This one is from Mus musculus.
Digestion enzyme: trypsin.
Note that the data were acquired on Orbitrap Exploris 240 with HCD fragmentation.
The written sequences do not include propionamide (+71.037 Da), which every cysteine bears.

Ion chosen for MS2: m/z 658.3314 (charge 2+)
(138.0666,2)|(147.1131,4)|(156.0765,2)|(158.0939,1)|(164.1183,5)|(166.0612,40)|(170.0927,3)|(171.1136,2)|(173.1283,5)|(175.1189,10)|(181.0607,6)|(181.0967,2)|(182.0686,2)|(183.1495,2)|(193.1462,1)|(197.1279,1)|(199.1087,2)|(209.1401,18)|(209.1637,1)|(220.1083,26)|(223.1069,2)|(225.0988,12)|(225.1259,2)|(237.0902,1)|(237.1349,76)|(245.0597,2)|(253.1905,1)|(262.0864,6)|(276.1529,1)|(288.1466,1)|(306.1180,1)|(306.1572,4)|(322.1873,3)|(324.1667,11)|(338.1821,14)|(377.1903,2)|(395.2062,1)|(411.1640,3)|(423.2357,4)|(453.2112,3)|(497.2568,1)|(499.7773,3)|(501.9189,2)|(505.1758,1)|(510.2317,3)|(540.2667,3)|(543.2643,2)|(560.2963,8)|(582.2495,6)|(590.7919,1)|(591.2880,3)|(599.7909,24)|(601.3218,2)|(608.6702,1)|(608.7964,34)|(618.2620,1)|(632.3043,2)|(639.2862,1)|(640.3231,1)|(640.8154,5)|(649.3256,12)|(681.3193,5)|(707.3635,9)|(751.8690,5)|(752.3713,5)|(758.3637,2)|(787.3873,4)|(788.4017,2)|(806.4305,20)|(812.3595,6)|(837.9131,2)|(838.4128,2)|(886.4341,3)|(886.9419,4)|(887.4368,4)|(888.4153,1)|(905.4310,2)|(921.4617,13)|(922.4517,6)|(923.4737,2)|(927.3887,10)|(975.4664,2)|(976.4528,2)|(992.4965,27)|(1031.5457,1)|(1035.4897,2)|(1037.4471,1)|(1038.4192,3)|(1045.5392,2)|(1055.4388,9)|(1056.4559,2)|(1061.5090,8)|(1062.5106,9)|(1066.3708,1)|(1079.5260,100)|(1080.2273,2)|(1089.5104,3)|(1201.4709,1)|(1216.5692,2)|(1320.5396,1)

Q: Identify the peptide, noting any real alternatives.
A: VHSADVFHTFR
How sure: 99%

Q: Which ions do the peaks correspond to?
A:
| m/z | ion |
|---|---|
| 158.0939 | y1-NH3 |
| 175.1189 | y1 |
| 209.1401 | a2 |
| 225.0988 | int(HS) |
| 237.1349 | b2 |
| 306.1572 | b3-H2O |
| 322.1873 | y2 |
| 324.1667 | b3 |
| 377.1903 | b4-H2O |
| 395.2062 | b4 |
| 411.1640 | int(HSAD) |
| 423.2357 | y3 |
| 510.2317 | b5 |
| 540.2667 | y9²⁺ |
| 543.2643 | y4-NH3 |
| 560.2963 | y4 |
| 591.2880 | b6-H2O |
| 599.7909 | y10-H2O²⁺ |
| 608.7964 | y10²⁺ |
| 649.3256 | p-H2O²⁺ |
| 707.3635 | y5 |
| 806.4305 | y6 |
| 921.4617 | y7 |
| 975.4664 | y8-NH3 |
| 992.4965 | y8 |
| 1061.5090 | y9-H2O |
| 1062.5106 | y9-NH3 |
| 1079.5260 | y9 |
Probable second peptide in the scan: NM[+15.9949]QDMVEDYR (2+), giving b2 262.0864, y2 338.1821, y3 453.2112, y4 582.2495, y5 681.3193, y6 812.3595, y7 927.3887